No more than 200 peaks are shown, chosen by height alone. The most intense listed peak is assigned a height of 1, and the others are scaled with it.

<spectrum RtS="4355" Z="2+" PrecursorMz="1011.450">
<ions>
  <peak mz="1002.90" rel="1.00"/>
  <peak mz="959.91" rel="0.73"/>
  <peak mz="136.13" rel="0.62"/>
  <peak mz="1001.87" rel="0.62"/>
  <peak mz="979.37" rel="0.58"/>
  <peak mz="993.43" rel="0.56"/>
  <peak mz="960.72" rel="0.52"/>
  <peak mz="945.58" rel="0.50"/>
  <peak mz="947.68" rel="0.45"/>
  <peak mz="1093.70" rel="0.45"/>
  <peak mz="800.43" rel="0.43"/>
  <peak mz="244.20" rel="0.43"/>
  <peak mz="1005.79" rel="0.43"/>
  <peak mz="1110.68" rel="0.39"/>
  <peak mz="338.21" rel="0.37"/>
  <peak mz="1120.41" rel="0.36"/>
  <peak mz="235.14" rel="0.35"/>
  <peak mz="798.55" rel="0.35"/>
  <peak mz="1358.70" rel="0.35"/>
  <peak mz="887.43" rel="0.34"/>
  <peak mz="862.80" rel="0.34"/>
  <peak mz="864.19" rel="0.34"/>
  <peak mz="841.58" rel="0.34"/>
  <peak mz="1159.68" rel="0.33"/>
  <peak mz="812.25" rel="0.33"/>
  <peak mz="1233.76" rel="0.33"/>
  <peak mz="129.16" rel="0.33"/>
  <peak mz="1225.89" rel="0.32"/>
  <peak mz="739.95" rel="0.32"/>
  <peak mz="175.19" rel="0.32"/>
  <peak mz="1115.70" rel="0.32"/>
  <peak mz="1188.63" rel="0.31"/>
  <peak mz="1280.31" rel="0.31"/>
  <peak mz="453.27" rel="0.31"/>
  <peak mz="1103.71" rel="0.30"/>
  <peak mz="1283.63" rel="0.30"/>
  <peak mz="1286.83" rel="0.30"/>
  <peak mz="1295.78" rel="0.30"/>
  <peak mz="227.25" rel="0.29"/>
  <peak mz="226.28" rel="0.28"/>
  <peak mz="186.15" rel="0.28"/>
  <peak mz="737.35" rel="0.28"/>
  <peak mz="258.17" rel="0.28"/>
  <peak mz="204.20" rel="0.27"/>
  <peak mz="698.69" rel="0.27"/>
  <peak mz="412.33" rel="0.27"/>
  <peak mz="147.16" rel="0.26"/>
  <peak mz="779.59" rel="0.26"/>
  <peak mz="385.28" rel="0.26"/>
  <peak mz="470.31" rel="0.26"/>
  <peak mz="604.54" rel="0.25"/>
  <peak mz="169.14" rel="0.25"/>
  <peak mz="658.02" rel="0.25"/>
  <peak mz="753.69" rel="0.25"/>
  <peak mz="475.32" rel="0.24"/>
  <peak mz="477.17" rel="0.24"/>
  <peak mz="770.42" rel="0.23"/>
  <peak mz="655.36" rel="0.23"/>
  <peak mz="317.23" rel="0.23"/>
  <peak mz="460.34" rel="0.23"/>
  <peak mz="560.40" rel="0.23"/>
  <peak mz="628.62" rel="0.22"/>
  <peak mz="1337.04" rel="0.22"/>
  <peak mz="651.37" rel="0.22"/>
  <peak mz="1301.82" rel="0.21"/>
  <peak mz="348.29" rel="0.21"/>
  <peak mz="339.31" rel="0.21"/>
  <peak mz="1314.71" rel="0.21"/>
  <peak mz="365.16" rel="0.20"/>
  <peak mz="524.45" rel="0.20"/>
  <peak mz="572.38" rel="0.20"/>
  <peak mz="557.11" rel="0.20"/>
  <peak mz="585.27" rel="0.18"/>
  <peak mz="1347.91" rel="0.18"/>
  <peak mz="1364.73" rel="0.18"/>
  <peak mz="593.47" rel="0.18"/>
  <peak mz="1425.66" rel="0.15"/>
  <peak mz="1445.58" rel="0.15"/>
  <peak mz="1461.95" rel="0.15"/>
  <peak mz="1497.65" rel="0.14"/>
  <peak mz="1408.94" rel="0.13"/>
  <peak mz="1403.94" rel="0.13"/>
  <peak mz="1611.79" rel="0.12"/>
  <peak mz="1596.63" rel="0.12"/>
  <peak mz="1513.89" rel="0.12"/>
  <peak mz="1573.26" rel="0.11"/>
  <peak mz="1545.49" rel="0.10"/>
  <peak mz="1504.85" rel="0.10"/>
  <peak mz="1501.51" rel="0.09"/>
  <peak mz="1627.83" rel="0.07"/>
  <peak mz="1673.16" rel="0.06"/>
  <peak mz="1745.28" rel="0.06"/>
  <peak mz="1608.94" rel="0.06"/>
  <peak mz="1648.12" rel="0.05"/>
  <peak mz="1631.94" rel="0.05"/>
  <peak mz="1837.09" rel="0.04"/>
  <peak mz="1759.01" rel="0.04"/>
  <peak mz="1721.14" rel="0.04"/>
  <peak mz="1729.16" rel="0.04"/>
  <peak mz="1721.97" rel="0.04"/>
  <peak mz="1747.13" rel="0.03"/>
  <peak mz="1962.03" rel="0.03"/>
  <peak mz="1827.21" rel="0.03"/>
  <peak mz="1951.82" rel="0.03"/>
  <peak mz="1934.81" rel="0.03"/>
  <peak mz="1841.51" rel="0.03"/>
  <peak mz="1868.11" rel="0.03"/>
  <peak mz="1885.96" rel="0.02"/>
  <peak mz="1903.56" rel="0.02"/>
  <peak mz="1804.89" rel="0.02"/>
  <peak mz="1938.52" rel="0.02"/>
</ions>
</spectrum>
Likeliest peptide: SFISTQGWDSDM(ox)VVDYR [firm]
Mods: oxidation on M12 | Chemical formula: C88H128N22O31S | Explained intensity: 18% | Backbone bonds with an ion: 11 of 16 | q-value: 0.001 | Observed mass: 2020.885 Da
Identified fragments:
- 136.13: imm(Y)
- 175.19: y1
- 235.14: b2
- 338.21: y2
- 348.29: b3
- 453.27: y3
- 651.37: y5
- 798.55: y6
- 1002.90: parent-18^2+
- 1115.70: y9
- 1283.63: y10-18
- 1301.82: y10
- 1358.70: y11
- 1934.81: y16

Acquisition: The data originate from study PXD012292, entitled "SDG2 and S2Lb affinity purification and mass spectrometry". organism=Arabidopsis thaliana. Affinity purification-mass spectrometry was used to identify proteins interacting with the Arabidopsis histone H3K4 methyltransferase SDG2 and the COMPASS-like subunit S2Lb. Immunoprecipitates from myc-SDG2 and S2Lb-GFP expressing seedlings were compared with wild-type seedling controls across biological replicates. Sample conditions: material: seedlings; time: 10 days old. Digestion protease: trypsin. Instrument: Orbitrap Fusion. Low-resolution MS/MS; allow 0.5 m/z on fragment masses.